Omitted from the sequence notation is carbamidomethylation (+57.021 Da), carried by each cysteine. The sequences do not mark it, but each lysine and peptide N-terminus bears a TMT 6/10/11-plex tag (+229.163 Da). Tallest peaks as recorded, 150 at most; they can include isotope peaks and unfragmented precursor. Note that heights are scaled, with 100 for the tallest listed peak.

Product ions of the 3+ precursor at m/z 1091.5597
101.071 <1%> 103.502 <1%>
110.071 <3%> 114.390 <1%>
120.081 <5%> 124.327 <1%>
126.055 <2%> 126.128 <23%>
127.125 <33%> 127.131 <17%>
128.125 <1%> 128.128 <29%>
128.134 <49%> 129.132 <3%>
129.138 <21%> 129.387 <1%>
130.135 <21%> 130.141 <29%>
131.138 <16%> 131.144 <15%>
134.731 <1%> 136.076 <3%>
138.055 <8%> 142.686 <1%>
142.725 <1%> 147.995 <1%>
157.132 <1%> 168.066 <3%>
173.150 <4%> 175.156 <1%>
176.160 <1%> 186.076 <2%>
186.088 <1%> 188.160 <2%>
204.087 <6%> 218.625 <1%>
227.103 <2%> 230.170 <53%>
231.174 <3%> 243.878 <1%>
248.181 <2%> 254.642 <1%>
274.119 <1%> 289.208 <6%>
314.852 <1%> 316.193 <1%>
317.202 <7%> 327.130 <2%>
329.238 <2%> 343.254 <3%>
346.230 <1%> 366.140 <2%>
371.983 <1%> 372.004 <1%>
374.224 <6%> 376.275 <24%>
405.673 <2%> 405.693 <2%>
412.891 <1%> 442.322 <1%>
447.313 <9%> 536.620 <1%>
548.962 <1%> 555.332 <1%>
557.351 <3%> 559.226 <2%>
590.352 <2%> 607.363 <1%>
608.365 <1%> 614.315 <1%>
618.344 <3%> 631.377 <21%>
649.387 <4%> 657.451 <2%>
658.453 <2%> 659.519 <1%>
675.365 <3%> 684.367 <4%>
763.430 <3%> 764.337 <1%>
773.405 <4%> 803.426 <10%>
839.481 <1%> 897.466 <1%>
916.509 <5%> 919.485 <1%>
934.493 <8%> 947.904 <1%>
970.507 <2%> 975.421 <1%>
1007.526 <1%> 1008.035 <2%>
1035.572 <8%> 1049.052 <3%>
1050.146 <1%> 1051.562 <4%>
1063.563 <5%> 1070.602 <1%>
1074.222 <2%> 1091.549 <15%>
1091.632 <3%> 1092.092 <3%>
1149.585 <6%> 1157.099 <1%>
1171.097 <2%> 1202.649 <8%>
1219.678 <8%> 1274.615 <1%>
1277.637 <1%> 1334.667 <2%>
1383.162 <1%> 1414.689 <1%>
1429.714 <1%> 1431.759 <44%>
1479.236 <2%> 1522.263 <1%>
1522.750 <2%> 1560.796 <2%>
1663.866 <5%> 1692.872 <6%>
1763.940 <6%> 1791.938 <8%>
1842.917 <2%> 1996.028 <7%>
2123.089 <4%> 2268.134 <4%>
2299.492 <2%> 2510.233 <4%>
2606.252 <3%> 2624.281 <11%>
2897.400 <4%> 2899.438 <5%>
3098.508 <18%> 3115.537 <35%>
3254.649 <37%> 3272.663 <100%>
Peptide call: LVDAICDKMSDSLDTDPSMLGSSK, probability 0.90
Mods: only the fixed ones
Chemical formula: C129[13C]12H237N30[15N]3O48S3
Source protein: Ras-related protein Rab-3B (RAB3B, P20337)
Organism: Homo sapiens
Precursor neutral mass: 3271.657 Da
What each peak is:
| m/z | ion |
|---|---|
| 126.128 | tag reporter |
| 127.125 | tag reporter |
| 127.131 | tag reporter |
| 128.125 | tag reporter |
| 128.128 | tag reporter |
| 128.134 | tag reporter |
| 129.132 | tag reporter |
| 129.138 | tag reporter |
| 130.135 | tag reporter |
| 130.141 | tag reporter |
| 131.138 | tag reporter |
| 131.144 | tag reporter |
| 230.170 | intact tag |
| 231.174 | intact tag 13C |
| 343.254 | b(1)+ |
| 376.275 | y(1)+ |
| 442.322 | b(2)+ |
| 557.351 | b(3)+ |
| 607.363 | y(4)+ |
| 897.466 | b(12)++ |
| 1035.572 | y(8)+ |
| 2123.089 | b(15)+ |
| 2897.400 | b(23)+ |
| 3272.663 | p+ |

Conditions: The sample was sourced from Homo sapiens. Recorded for this sample: material: esophageal biopsy; multiplexed: Barrett's esophagus, paired adjacent normal and non-Barrett's control biopsies. Cleavage enzyme: trypsin. The data come from Q Exactive HF-X. Fragments with a clear isotope pattern were recalculated as singly charged ions.